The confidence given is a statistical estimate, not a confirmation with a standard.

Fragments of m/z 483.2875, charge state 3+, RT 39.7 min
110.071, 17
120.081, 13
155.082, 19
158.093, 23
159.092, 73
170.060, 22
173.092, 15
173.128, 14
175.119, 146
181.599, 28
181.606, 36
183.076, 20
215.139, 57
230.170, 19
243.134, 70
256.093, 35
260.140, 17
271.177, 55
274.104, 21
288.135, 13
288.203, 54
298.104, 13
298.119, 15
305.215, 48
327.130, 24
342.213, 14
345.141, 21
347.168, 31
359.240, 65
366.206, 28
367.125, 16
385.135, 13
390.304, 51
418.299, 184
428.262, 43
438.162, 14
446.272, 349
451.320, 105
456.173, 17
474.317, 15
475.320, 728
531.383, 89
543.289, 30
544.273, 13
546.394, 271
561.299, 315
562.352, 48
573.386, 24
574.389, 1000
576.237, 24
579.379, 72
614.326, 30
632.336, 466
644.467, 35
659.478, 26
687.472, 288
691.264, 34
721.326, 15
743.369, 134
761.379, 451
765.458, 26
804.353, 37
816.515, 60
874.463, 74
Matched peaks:
158.093	y1-NH3+
175.119	y1+
215.139	internal-LE-CO
243.134	internal-LE
256.093	internal-ADS-H2O
271.177	y2-NH3+
274.104	internal-ADS
288.203	y2+
305.215	whole tag
342.213	y3-NH3+
345.141	internal-ADSA
359.240	y3+
390.304	a1+
418.299	b1+
428.262	y4-H2O+
446.272	y4+
475.320	b2+
543.289	y5-H2O+
544.273	y5-NH3+
546.394	a3+
561.299	y5+
574.389	b3+
614.326	y6-H2O+
632.336	y6+
659.478	a4+
687.472	b4+
743.369	y7-H2O+
761.379	y7+
816.515	b5+
874.463	y8+
What it could be:
- [TMTpro]-LGVLEADSAIR 99%
PTMs: a TMTpro tag on the N-terminus | Elemental formula: C57[13C]7H111N15[15N]2O20 | Calculated monoisotopic mass: 1446.8367 Da | Mass error: +2.8 ppm | Bond coverage: 10 of 10 | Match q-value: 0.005 | Protein: UPF0696 protein C11orf68 homolog (Bles03, Q8VD62) | Residues: 230-240 | Observed mass: 1446.841 Da | Order not fixed by the main ion series: none

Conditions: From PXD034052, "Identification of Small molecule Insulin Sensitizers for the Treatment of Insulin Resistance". The analysed material came from Mus musculus. Reduction, alkylation, SP3 cleanup, trypsin/Lys-C digestion, TMTpro-16plex labelling, pooling, basic pH reverse-phase fractionation (24 fractions, 12 analysed), stage-tip desalting, LC-MS/MS on Orbitrap Eclipse. Digested with trypsin. Mass spectrometer Orbitrap Eclipse, fragmentation HCD.